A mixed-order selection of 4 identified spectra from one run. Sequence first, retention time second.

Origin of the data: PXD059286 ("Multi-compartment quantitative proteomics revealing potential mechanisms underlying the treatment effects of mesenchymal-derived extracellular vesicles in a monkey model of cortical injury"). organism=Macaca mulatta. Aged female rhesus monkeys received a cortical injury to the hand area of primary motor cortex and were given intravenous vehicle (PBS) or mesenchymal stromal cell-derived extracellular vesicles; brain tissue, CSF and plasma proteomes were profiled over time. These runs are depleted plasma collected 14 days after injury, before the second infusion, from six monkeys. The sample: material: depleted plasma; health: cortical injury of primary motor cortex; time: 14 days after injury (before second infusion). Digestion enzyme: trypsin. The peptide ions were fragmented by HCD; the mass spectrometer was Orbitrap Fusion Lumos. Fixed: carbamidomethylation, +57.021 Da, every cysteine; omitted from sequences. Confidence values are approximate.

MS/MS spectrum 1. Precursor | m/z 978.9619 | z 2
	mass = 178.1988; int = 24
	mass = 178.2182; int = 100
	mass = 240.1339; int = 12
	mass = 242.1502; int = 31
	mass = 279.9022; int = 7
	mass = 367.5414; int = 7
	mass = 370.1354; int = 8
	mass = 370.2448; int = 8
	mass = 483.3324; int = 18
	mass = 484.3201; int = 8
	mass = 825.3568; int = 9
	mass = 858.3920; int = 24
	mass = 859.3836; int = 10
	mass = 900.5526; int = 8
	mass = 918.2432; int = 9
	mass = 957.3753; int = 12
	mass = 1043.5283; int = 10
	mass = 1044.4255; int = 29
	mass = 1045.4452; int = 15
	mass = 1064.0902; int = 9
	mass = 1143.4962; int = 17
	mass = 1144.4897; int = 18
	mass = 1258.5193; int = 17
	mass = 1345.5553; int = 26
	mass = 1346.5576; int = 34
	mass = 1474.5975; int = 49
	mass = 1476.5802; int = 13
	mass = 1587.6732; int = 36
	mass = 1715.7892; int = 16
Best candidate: IQKLESDVSAQMEYCR
Confidence in the match: 99%
Marked peaks: 1044.4255 -> y8, 1143.4962 -> y9, 1258.5193 -> y10, 1345.5553 -> y11, 1474.5975 -> y12, 1587.6732 -> y13, 1715.7892 -> y14, 858.3920 -> y14^2, 242.1502 -> b2, 370.2448 -> b3, 483.3324 -> b4, 1144.4897 -> y9 M+1, 1346.5576 -> y11 M+1
tR = 52.5 min

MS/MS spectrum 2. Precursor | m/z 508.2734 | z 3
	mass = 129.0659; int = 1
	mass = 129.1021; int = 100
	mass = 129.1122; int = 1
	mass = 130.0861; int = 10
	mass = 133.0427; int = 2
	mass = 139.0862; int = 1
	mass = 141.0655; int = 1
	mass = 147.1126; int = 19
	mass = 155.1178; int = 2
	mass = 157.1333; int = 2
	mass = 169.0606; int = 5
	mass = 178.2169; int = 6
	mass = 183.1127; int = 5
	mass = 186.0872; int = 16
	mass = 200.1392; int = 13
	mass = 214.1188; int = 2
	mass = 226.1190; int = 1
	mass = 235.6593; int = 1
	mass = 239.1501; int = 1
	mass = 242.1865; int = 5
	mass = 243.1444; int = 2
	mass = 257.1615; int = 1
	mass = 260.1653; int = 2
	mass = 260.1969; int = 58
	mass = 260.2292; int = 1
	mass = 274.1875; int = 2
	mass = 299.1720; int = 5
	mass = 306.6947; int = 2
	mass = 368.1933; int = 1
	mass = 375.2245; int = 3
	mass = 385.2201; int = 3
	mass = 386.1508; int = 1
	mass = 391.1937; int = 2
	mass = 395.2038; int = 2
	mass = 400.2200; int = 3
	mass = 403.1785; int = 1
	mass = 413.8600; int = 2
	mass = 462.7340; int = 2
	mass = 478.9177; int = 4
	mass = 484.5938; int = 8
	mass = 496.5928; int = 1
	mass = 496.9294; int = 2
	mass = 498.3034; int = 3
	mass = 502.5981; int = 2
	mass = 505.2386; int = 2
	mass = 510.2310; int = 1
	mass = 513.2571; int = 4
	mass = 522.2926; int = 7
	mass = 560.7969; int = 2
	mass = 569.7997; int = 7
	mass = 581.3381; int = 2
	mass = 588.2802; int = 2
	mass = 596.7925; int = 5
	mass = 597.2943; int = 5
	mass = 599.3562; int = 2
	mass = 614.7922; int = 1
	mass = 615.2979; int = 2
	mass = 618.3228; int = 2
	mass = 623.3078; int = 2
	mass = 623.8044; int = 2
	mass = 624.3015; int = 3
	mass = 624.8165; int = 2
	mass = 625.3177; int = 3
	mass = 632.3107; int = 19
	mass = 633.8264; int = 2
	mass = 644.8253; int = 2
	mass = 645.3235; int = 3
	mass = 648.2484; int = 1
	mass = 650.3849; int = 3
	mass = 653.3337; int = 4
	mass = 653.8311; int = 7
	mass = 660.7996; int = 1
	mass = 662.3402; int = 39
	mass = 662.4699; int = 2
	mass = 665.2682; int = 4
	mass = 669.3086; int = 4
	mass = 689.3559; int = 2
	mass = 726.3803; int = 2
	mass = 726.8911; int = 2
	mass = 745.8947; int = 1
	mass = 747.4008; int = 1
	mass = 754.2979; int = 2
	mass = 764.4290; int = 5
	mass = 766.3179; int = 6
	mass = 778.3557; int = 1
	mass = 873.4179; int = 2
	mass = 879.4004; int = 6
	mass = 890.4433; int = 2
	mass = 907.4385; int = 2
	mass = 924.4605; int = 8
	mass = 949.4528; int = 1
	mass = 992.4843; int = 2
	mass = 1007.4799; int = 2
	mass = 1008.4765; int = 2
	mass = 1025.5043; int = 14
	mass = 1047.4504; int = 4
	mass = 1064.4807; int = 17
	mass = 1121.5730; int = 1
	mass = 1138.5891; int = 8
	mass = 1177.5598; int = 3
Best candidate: AKGQLTCNKFDLK
Confidence in the match: 99%
Marked peaks: 147.1126 -> y1, 260.1969 -> y2, 375.2245 -> y3, 522.2926 -> y4, 650.3849 -> y5, 764.4290 -> y6, 924.4605 -> y7, 462.7340 -> y7^2, 1025.5043 -> y8, 513.2571 -> y8^2, 1138.5891 -> y9, 569.7997 -> y9^2, 633.8264 -> y10^2, 662.3402 -> y11^2, 726.3803 -> y12^2, 484.5938 -> y12^3, 200.1392 -> b2, 257.1615 -> b3, 385.2201 -> b4, 498.3034 -> b5, 599.3562 -> b6, 873.4179 -> b8, 632.3107 -> b11^2, 129.1021 -> y1-H2O, 130.0861 -> y1-NH3, 242.1865 -> y2-H2O, 747.4008 -> y6-NH3, 907.4385 -> y7-NH3, 1008.4765 -> y8-NH3, 1121.5730 -> y9-NH3, 560.7969 -> y9-H2O^2, 625.3177 -> y10-NH3^2, 653.3337 -> y11-H2O^2, 653.8311 -> y11-NH3^2, 183.1127 -> b2-NH3, 239.1501 -> b3-H2O, 368.1933 -> b4-NH3, 581.3381 -> b6-H2O, 623.3078 -> b11-H2O^2, 502.5981 -> precursor-NH3^3, 186.0872 -> internal-GQ, 243.1444 -> internal-NK, 299.1720 -> internal-GQL, 400.2200 -> internal-GQLT, 403.1785 -> internal-CNK, 505.2386 -> internal-NKFD, 133.0427 -> imm C(cam), 623.8044 -> b11-H2O^2 M+1, 624.3015 -> b11-H2O^2 M+2
tR = 32.0 min

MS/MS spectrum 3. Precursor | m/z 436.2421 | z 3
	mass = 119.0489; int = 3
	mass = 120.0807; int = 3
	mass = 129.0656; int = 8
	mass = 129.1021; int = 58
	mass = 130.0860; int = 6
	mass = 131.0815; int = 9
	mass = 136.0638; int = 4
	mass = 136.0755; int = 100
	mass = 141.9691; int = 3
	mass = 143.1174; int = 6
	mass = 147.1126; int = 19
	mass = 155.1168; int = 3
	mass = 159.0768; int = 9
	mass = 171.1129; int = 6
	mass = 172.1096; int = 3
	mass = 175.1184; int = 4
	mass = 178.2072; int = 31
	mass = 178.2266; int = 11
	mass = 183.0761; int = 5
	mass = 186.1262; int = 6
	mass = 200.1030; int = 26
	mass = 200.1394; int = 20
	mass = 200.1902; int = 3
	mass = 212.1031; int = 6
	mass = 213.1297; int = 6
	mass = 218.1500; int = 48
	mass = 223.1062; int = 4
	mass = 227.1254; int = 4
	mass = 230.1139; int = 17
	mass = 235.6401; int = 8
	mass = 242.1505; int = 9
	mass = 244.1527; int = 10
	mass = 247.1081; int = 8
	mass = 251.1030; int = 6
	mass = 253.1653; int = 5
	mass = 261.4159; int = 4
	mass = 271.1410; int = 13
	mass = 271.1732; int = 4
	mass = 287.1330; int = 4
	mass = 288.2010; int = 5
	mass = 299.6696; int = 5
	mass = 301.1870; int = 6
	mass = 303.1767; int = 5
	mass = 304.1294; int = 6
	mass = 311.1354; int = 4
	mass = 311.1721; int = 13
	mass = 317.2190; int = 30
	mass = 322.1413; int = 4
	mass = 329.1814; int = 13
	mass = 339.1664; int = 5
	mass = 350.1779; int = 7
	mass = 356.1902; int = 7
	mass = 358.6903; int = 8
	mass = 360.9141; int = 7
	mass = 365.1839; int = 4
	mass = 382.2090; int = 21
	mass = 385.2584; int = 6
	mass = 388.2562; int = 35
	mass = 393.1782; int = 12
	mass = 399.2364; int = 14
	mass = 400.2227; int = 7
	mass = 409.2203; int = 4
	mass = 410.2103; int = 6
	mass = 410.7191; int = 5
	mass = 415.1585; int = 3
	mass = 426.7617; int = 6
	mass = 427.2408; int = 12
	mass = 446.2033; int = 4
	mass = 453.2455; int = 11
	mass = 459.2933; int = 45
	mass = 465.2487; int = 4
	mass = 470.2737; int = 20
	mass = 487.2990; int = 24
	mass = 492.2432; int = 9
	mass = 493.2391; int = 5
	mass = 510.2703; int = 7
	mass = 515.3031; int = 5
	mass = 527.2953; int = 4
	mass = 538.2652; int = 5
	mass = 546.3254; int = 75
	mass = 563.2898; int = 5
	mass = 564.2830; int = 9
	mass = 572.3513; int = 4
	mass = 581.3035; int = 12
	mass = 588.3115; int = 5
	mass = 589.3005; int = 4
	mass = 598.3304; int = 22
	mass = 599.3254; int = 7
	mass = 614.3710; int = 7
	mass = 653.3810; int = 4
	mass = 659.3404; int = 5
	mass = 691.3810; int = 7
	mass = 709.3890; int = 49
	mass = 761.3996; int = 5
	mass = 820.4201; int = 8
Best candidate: AKAQAQYSAAVAK
Confidence in the match: 99%
Marked peaks: 147.1126 -> y1, 218.1500 -> y2, 317.2190 -> y3, 388.2562 -> y4, 459.2933 -> y5, 546.3254 -> y6, 709.3890 -> y7, 200.1394 -> b2, 399.2364 -> b4, 470.2737 -> b5, 235.6401 -> b5^2, 598.3304 -> b6, 299.6696 -> b6^2, 761.3996 -> b7, 129.1021 -> y1-H2O, 130.0860 -> y1-NH3, 691.3810 -> y7-H2O, 820.4201 -> y8-NH3, 410.7191 -> y8-NH3^2, 253.1653 -> b3-H2O, 382.2090 -> b4-NH3, 453.2455 -> b5-NH3, 227.1254 -> b5-NH3^2, 581.3035 -> b6-NH3, 131.0815 -> internal-SA-CO, 143.1174 -> internal-AV-CO, 159.0768 -> internal-SA, 171.1129 -> internal-AV, 172.1096 -> internal-AQ-CO, 200.1030 -> internal-AQ, 212.1031 -> internal-SAA-H2O, 223.1062 -> internal-YS-CO, 230.1139 -> internal-SAA, 242.1505 -> internal-AAV, 251.1030 -> internal-YS, 271.1410 -> internal-AQA, 304.1294 -> internal-YSA-H2O, 322.1413 -> internal-YSA, 329.1814 -> internal-SAAV, 393.1782 -> internal-YSAA, 136.0755 -> imm Y
tR = 23.3 min

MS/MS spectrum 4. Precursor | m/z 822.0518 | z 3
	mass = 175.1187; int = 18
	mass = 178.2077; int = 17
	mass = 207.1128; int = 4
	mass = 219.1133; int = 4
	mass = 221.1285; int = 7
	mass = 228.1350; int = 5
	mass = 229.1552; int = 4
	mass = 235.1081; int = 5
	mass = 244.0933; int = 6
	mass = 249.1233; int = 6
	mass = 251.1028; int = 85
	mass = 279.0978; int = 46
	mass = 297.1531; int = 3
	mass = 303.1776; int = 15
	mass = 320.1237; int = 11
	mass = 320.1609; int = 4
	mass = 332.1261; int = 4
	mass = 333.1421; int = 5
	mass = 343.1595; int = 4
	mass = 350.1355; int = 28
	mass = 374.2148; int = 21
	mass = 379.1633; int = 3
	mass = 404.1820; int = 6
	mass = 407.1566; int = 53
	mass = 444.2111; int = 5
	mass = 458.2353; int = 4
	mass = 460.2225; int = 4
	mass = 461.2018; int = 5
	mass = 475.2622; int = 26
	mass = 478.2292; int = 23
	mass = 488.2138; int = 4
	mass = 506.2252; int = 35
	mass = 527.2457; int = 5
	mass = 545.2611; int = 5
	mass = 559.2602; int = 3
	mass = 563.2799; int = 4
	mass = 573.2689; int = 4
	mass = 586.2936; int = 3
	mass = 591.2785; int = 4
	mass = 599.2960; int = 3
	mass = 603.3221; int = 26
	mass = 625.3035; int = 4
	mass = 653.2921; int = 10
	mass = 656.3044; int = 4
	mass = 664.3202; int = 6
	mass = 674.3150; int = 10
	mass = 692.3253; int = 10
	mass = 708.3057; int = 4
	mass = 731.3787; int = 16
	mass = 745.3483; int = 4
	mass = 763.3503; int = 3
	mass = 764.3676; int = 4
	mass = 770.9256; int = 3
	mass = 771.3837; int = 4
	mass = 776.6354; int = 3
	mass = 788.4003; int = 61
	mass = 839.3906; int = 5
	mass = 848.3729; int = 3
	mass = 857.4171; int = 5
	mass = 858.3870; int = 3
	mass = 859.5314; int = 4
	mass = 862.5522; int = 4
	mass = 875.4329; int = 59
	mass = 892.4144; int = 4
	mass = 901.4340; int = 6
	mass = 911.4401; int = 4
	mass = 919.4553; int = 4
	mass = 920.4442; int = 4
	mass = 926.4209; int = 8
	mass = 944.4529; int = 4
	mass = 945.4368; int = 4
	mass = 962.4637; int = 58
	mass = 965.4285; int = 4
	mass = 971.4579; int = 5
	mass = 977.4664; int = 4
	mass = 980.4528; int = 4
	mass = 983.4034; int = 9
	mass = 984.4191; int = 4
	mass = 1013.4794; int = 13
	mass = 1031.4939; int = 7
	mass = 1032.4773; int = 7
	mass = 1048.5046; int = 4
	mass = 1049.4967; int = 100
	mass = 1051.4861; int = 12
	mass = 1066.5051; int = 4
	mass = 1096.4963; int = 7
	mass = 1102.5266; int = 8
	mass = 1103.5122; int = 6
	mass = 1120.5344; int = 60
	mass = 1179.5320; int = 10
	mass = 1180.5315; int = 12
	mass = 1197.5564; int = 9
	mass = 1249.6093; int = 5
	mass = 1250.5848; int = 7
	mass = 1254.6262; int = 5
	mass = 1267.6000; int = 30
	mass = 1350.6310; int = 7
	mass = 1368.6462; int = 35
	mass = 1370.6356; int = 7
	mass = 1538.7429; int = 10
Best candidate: DYAGVFSDAGLTFASSSGQQTAQR
Confidence in the match: 99%
Marked peaks: 175.1187 -> y1, 303.1776 -> y2, 374.2148 -> y3, 475.2622 -> y4, 603.3221 -> y5, 731.3787 -> y6, 788.4003 -> y7, 875.4329 -> y8, 962.4637 -> y9, 1049.4967 -> y10, 1120.5344 -> y11, 1267.6000 -> y12, 1368.6462 -> y13, 1538.7429 -> y15, 279.0978 -> b2, 350.1355 -> b3, 407.1566 -> b4, 506.2252 -> b5, 653.2921 -> b6, 983.4034 -> b10, 1096.4963 -> b11, 458.2353 -> y4-NH3, 586.2936 -> y5-NH3, 857.4171 -> y8-H2O, 944.4529 -> y9-H2O, 945.4368 -> y9-NH3, 1031.4939 -> y10-H2O, 1032.4773 -> y10-NH3, 1102.5266 -> y11-H2O, 1103.5122 -> y11-NH3, 1250.5848 -> y12-NH3, 625.3035 -> y12-H2O^2, 1350.6310 -> y13-H2O, 971.4579 -> y19-NH3^2, 332.1261 -> b3-H2O, 488.2138 -> b5-H2O, 1179.5320 -> b12-H2O, 251.1028 -> a2, 379.1633 -> a4, 478.2292 -> a5, 207.1128 -> internal-YA-CO, 219.1133 -> internal-FA, 221.1285 -> internal-TF-CO, 228.1350 -> internal-AGV, 235.1081 -> internal-YA, 244.0933 -> internal-DAG, 249.1233 -> internal-TF, 320.1609 -> internal-TFA, 333.1421 -> internal-ASSS, 1180.5315 -> b12-H2O M+1
tR = 115.0 min